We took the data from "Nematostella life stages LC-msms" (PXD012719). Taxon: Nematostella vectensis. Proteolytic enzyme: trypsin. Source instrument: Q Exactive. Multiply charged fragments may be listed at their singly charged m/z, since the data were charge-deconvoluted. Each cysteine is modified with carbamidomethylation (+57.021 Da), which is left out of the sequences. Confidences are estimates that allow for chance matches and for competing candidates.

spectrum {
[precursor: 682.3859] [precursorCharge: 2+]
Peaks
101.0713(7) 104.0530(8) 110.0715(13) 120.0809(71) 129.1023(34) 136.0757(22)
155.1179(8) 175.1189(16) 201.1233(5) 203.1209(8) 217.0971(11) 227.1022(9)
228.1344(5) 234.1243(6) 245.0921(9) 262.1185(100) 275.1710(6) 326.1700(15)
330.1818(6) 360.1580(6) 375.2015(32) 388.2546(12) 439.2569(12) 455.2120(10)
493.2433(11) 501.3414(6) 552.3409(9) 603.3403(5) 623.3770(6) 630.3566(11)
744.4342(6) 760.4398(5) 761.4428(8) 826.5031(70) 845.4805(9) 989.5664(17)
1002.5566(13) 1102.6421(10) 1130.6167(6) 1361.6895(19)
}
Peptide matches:
1. FNLYPEVILAGK (99%)
Modified residues: none
Elemental formula: C66H102N14O17
Monoisotopic mass: 1362.7547 Da
Error: +1.8 ppm
Share of listed intensity explained: 70%
Cleavages seen: 6 of 11
Species: Nematostella vectensis
Explained peaks: F immonium (120.08); y1-H2O (129.10); Y immonium (136.08); internal PE (227.10); internal NL (228.13); a2 (234.12); b2-NH3 (245.09); b2 (262.12); y3 (275.17); internal PEV (326.17); b3 (375.20); y4 (388.25); internal PEVI (439.26); y5 (501.34); internal PEVIL (552.34); internal PEVILA (623.38); y8 (826.50); y9 (989.57); y10 (1102.64)